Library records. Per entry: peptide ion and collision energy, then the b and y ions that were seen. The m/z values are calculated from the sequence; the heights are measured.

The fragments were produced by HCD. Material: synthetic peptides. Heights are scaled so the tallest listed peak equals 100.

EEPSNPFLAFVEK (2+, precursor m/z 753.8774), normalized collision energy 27
	147.113 ... 2 y1
	259.092 ... 11 b2
	276.155 ... 4 y2
	375.224 ... 4 y3
	475.771 ... 3 y8++
	522.292 ... 7 y4
	532.792 ... 4 y9++
	557.220 ... 2 b5
	576.308 ... 2 y10++
	593.329 ... 9 y5
	624.835 ... 100 y11++
	706.413 ... 4 y6
	853.482 ... 3 y7
	950.535 ... 42 y8
	1064.578 ... 6 y9
	1151.609 ... 5 y10
	1248.662 ... 13 y11

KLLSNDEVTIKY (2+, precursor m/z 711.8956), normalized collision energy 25
	182.081 ... 9 y1
	242.186 ... 36 b2
	310.176 ... 100 y2
	355.270 ... 17 b3
	423.260 ... 13 y3
	442.302 ... 4 b4
	500.769 ... 9 b9++
	524.308 ... 17 y4
	621.359 ... 9 b11++
	623.376 ... 6 y5
	671.372 ... 13 b6
	752.419 ... 9 y6
	800.415 ... 11 b7
	867.446 ... 4 y7
	899.483 ... 26 b8
	981.489 ... 6 y8
	1000.531 ... 43 b9
	1068.521 ... 26 y9
	1113.615 ... 100 b10
	1181.605 ... 32 y10
	1294.689 ... 15 y11

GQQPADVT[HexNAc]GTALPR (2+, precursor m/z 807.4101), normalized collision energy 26
	186.087 ... 15 b2
	272.172 ... 33 y2
	314.146 ... 85 b3
	385.256 ... 10 y3
	411.199 ... 3 b4
	456.293 ... 6 y4
	482.236 ... 4 b5
	557.341 ... 3 y5
	597.263 ... 5 b6
	614.362 ... 17 y6
	650.841 ... 19 y11++
	696.331 ... 14 b7
	714.870 ... 18 y12++
	918.489 ... 11 y7
	1017.557 ... 9 y8
	1132.584 ... 7 y9
	1203.622 ... 5 y10
	1300.674 ... 100 y11
	1428.733 ... 5 y12

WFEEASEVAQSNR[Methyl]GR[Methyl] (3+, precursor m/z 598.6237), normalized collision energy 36
	189.135 ... 5 y1
	246.156 ... 4 y2
	334.155 ... 6 b2
	373.207 ... 2 y6++
	408.725 ... 7 y7++
	458.260 ... 19 y8++
	463.198 ... 2 b3
	522.781 ... 9 y9++
	566.297 ... 32 y10++
	601.815 ... 49 y11++
	666.337 ... 53 y12++
	730.858 ... 100 y13++
	745.406 ... 2 y6
	804.392 ... 60 y14++
	816.443 ... 2 y7

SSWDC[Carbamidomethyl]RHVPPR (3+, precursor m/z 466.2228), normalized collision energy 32
	175.071 ... 12 b2
	175.119 ... 32 y1
	185.116 ... 4 y3++
	272.172 ... 6 y2
	303.180 ... 1 y5++
	369.224 ... 63 y3
	381.230 ... 2 y6++
	461.245 ... 100 y7++
	465.188 ... 13 b7++
	468.293 ... 9 y4
	514.722 ... 3 b8++
	518.759 ... 44 y8++
	605.352 ... 7 y5
	611.799 ... 71 y9++
	655.315 ... 28 y10++
	792.309 ... 4 b6
	929.368 ... 9 b7
	1028.437 ... 1 b8

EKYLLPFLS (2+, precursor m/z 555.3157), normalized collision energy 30
	106.050 ... 25 y1
	219.134 ... 71 y2
	258.145 ... 28 b2
	366.202 ... 7 y3
	372.718 ... 22 b6++
	421.208 ... 14 b3
	446.252 ... 8 b7++
	463.255 ... 100 y4
	534.292 ... 22 b4
	576.339 ... 17 y5
	647.376 ... 34 b5
	744.429 ... 11 b6
	891.497 ... 100 b7